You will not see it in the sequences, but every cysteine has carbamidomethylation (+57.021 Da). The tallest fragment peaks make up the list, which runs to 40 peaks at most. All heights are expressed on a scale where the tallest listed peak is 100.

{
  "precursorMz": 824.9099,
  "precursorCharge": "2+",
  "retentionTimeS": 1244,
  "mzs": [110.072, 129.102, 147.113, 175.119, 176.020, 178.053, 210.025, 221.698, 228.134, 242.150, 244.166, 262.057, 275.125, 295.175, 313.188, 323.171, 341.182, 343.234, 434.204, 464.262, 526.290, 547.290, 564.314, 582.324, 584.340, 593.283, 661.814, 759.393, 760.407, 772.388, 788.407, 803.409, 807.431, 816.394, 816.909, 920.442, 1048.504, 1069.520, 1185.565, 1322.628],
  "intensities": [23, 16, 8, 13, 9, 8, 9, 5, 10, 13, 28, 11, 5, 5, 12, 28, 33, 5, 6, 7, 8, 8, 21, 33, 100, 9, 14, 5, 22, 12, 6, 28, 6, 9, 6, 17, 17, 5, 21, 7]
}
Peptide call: [Carbamyl]-LAVHHQGSASAPSTSR
Estimated confidence: 90%
Mods: carbamylation on the N-terminus
Formula: C67H109N25O24
Calculated mass: 1647.8077 Da
Mass error: -1.5 ppm
Matched intensity: 28%
Bonds covered: 7 of 15
Taxon: Homo sapiens
Measured neutral mass: 1647.805 Da
Fragment assignments:
  175.12 y1 +R
  547.29 y5
  920.44 y10
  1048.50 y11 +Q
  1185.57 y12 +H
  593.28 y12²⁺
  1322.63 y13 +H
  661.81 y13²⁺
  228.13 b2 +[Carbamyl]-LA
  464.26 b4 +VH
  129.10 a1
  816.39 precursor-NH3²⁺
  110.07 Imm-H

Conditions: Source species: Homo sapiens. Conditions of this sample: material: liver tissue; method: LC-MS/MS, Q Exactive HF. Proteolysis was carried out with trypsin. Precursors were fragmented using HCD.